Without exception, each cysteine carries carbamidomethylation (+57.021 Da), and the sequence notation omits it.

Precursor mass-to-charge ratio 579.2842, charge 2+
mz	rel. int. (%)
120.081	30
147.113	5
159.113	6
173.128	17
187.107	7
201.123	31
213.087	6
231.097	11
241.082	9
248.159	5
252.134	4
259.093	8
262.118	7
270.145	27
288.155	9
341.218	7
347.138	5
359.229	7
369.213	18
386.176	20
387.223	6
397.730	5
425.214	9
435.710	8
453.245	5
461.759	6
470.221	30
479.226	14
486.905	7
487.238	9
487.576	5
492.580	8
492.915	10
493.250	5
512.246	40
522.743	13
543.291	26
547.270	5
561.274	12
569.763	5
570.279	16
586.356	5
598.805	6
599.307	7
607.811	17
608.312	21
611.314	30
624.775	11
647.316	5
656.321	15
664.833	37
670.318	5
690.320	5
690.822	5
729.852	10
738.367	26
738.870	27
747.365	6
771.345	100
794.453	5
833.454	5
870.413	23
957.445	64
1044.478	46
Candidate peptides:
1. ISSVCVSSYR | 99%
Modified residues: only the fixed ones
Precursor mass error: -0.7 ppm
Bonds covered: 7 of 9
Precursor neutral mass: 1156.554 Da
Matched peaks: {"159.11": "int. SV-CO", "173.13": "a(2)", "187.11": "int. SV", "201.12": "b(2)", "270.15": "b(3)-H2O", "288.16": "b(3)", "347.14": "int. SVC", "359.23": "a(4)", "369.21": "b(4)-H2O", "386.18": "y(6)++", "387.22": "b(4)", "425.21": "y(3)", "435.71": "y(7)++", "470.22": "y(8)-H2O++", "479.23": "y(8)++", "512.25": "y(4)", "522.74": "y(9)++", "570.28": "precursor-H2O++", "611.31": "y(5)", "771.35": "y(6)", "870.41": "y(7)", "957.45": "y(8)", "1044.48": "y(9)"}

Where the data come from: Sample details: run type: standard. Which fragmentation method? HCD. No biological sample was used; the peptides were synthesised.